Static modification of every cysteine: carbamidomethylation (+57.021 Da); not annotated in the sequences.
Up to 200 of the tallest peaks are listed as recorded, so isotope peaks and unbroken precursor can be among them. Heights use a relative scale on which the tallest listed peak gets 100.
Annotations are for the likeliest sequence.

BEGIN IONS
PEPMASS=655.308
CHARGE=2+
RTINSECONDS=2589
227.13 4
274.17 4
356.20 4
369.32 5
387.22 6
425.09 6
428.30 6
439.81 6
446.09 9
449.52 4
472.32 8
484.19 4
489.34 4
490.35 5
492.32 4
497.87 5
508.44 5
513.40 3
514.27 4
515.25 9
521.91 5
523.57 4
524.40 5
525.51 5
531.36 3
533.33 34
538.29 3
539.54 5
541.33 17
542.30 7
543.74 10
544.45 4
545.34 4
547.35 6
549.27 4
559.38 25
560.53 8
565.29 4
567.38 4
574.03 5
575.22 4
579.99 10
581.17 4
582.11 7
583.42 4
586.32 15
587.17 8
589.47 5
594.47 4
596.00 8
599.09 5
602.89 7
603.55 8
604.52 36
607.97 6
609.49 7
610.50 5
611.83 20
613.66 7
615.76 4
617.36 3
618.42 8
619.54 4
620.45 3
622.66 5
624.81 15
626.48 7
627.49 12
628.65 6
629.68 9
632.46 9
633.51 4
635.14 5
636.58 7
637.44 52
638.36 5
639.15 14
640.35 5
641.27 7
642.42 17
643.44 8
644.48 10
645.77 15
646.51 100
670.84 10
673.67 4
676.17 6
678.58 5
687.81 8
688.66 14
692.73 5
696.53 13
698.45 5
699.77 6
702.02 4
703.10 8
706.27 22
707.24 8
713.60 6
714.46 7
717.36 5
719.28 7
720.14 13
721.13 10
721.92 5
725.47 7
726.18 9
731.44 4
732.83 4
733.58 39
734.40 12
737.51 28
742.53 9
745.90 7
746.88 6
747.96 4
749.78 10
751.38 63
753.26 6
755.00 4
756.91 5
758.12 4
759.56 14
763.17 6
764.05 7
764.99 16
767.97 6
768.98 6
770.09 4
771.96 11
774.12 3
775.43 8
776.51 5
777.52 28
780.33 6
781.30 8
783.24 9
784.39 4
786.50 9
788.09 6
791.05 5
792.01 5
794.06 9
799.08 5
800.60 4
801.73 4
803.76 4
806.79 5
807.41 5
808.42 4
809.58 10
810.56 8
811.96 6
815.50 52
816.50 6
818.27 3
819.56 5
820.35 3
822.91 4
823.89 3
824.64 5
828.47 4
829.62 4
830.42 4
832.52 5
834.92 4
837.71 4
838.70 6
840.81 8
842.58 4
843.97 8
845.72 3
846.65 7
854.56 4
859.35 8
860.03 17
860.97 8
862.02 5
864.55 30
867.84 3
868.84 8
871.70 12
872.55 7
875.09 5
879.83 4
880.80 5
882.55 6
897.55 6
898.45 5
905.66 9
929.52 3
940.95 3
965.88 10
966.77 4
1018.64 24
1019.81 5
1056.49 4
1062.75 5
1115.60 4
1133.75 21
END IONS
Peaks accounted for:
| m/z | ion |
|---|---|
| 533.33 | y5+ |
| 604.52 | y6+ +A |
| 751.38 | y7+ +F |
| 864.55 | y8+ +L |
| 446.09 | b5+ |
| 559.38 | b6+ +L |
| 706.27 | b7+ +F |
| 777.52 | b8+ +A |
| 905.66 | b9+ +K |
| 1018.64 | b10+ +I |
| 1133.75 | b11+ +D |
| 646.51 | precursor-H2O++ |
| 560.53 | b6+ M+1 |
| 707.24 | b7+ M+1 |
| 1019.81 | b10+ M+1 |
Top hit: GGDDTLFAKIDGT
Confidence: high
Modifications: none | Backbone bonds with an ion: 7 of 12 | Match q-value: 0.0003 | Source protein: Large ribosomal subunit protein bL27 (rpmA, P05657) | Residues: 62-74 | Protein's organism: Bacillus subtilis | Precursor neutral mass: 1308.601 Da | Termini: one end was not made by the enzyme | Residues whose order the peaks leave open: G1-T5, G12-T13

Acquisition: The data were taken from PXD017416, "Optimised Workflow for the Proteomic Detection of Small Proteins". Taxon: Bacillus subtilis subsp. subtilis str. 168. Sample conditions: strain: 168 trp+; material: cells (intracellular proteins); extract: Arg-C digest; method: LTQ Orbitrap Elite, CID. Fragmented using CID. Expect fragment mass errors of up to 0.5 m/z.